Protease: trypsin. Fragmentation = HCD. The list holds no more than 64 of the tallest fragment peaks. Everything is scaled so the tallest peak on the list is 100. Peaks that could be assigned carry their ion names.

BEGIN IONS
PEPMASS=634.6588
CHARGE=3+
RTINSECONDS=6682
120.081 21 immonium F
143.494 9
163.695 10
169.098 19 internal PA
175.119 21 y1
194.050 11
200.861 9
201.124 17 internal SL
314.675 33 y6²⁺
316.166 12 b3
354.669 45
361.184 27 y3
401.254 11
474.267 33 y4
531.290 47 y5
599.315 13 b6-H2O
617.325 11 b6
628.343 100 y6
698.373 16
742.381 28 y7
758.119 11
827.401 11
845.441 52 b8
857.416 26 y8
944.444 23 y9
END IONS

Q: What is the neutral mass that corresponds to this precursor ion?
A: Subtract 1.00728 from the m/z and multiply the result by 3: 1900.955 Da.

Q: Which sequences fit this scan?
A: FPALTSLDLSDNPGLGER
Conf.: secure, 99%

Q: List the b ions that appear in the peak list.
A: b3, b6 and b8.